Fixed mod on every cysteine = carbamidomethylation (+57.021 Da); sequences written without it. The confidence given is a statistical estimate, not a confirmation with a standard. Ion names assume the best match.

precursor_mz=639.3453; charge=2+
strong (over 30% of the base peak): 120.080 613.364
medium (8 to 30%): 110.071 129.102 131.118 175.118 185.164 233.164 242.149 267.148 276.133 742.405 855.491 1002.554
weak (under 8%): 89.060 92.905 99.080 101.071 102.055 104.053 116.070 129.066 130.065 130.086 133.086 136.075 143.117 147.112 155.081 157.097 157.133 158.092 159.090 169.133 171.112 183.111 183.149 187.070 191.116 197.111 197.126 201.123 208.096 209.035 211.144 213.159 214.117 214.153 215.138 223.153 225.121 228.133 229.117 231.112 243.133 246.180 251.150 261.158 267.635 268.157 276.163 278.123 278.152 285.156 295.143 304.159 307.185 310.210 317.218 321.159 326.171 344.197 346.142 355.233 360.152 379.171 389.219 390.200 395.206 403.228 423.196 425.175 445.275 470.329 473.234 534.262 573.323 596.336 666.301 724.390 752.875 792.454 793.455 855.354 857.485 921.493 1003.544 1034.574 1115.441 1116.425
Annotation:
mz,ion
175.12,y1+
304.16,y2+
403.23,y3+
613.36,y5+
307.19,y5++
742.41,y6+
855.49,y7+
1002.55,y8+
129.07,b2+
276.13,b3+
423.20,b4+
158.09,y1-NH3+
596.34,y5-NH3+
724.39,y6-H2O+
101.07,a2+
395.21,a4+
183.15,int PL-CO
185.16,int LV-CO
201.12,int VE-CO
211.14,int PL
213.16,int LV
215.14,int LE-CO
225.12,int LE-H2O
229.12,int VE
233.16,int FL-CO
243.13,int LE
261.16,int FL
267.15,int FF-CO
295.14,int FF
310.21,int PLV
390.20,int FLE
102.06,E immonium
120.08,F immonium
Possible sequences:
* GAFFLEPLVER (0.99)
Molecular formula: C61H92N14O16
Monoisotopic mass: 1276.6816 Da
Intensity explained: 63%
Backbone bonds with an ion: 8 of 10
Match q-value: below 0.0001
Protein match: Formate dehydrogenase, beta subunit (fdsB, A0A0K2GGX0)
Observed mass: 1276.676 Da

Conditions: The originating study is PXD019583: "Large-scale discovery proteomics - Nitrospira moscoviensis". The sample comes from Nitrospira moscoviensis. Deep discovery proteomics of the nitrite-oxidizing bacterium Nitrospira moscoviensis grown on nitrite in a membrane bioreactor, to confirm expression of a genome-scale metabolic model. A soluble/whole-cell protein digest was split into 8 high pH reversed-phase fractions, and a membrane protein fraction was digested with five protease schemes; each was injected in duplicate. Conditions of this sample: run type: fraction series; strain: M-1; genome: NZ_CP011801.1; material: cells; medium: NOB mineral salts medium with nitrite; setting: membrane bioreactor, steady state; extract: soluble protein fraction, high pH reversed-phase fractionated; fraction: high pH fraction 6. Protease for the digest: trypsin. Mass spectrometer used: Q Exactive.